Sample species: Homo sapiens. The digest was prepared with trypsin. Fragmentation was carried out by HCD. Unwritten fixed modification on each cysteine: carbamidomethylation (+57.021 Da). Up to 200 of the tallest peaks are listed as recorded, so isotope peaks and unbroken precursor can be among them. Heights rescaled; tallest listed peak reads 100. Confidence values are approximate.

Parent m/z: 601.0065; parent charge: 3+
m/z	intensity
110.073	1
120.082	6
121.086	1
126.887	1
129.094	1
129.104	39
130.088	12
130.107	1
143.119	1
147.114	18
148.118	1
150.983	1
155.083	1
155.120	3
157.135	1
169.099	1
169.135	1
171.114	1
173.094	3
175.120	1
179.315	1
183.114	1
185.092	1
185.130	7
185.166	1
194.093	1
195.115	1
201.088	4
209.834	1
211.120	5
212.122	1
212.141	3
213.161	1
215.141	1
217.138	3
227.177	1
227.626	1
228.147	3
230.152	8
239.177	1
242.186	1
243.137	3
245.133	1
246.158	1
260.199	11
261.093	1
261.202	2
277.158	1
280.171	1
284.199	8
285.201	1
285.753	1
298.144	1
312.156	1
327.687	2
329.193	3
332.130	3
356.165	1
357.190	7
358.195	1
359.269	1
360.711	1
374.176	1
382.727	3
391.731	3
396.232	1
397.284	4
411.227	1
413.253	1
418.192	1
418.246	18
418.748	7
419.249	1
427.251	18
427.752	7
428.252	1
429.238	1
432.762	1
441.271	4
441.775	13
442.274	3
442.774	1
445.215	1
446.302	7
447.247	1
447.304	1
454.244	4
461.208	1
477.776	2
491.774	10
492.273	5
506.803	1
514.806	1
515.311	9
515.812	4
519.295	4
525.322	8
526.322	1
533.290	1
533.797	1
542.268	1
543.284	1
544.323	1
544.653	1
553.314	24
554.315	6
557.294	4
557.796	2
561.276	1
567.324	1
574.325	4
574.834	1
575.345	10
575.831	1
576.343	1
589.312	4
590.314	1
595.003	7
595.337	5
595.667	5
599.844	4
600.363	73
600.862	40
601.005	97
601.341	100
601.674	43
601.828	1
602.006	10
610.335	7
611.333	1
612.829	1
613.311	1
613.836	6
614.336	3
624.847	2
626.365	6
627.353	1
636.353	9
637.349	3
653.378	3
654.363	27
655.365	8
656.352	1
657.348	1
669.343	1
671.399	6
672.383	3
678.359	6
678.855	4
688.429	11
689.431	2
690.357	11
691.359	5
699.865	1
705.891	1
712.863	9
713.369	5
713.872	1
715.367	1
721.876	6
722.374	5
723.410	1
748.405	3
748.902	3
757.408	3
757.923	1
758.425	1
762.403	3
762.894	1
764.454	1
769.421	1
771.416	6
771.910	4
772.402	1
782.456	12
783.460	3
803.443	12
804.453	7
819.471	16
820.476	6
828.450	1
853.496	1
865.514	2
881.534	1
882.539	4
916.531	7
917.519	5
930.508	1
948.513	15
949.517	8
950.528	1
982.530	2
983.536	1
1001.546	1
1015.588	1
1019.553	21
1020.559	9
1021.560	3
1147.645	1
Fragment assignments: 129.104 y1-H2O; 130.088 y1-NH3; 130.107 y1-H2O 13C; 147.114 y1; 148.118 y1 13C; 173.094 internal AE-CO; 185.166 internal VI-CO; 201.088 internal AE; 211.120 b2-NH3; 212.122 b2-NH3 13C; 212.141 internal TK-H2O; 213.161 internal VI; 215.141 y4-NH3++; 217.138 internal ML-CO; 227.626 b4++; 228.147 b2; 230.152 internal TK; 242.186 y2-H2O; 243.137 internal LE; 245.133 internal ML; 260.199 y2; 261.093 internal EM; 261.202 y2 13C; 277.158 b5++; 327.687 b6++; 329.193 a3; 332.130 internal AEM; 356.165 internal EML-H2O; 357.190 b3; 358.195 b3 13C; 359.269 y3; 374.176 internal EML; 382.727 b7-H2O++; 391.731 b7++; 418.246 b8-H2O++; 418.748 b8-H2O++ 13C; 419.249 b8-H2O++ 13C2; 427.251 b8++; 427.752 b8++ 13C; 428.252 b8++ 13C2; 429.238 internal LESV; 445.215 internal AEML; 446.302 y4; 447.304 y4 13C; 454.244 b4; 461.208 internal MLES; 491.774 b9++; 492.273 b9++ 13C; 525.322 a5; 526.322 a5 13C; 553.314 b5; 554.315 b5 13C; 557.294 b10++; 557.796 b10++ 13C; 574.325 y10++; 575.345 y5; 576.343 y5 13C; 595.003 precursor-H2O+++; 595.337 precursor-H2O+++ 13C; 595.667 precursor-H2O+++ 13C2; 601.005 precursor+++; 601.341 precursor+++ 13C; 601.674 precursor+++ 13C2; 602.006 precursor+++ 13C3; 613.836 b11++; 614.336 b11++ 13C; 624.847 y11++; 626.365 a6; 636.353 b6-H2O; 654.363 b6; 655.365 b6 13C; 671.399 y6-NH3; 678.359 b12++; 678.855 b12++ 13C; 688.429 y6; 689.431 y6 13C; 712.863 b13-H2O++; 713.369 b13-H2O++ 13C; 713.872 b13-H2O++ 13C2; 721.876 b13++; 722.374 b13++ 13C; 762.403 b14-H2O++; 762.894 b14-NH3++; 764.454 b7-H2O; 771.416 b14++; 782.456 b7; 783.460 b7 13C; 819.471 y7; 820.476 y7 13C; 853.496 b8; 930.508 y8-H2O; 948.513 y8; 949.517 y8 13C; 950.528 y8 13C2; 1001.546 y9-H2O; 1019.553 y9; 1020.559 y9 13C; 1021.560 y9 13C2; 1147.645 y10
Rank 1: AREPVTKAEMLESVIK, 90%
Formula: C78H137N21O25S
Precursor mass error: +9.0 ppm
Intensity explained: 70%
Bond coverage: 14 of 15
Neutral mass: 1799.998 Da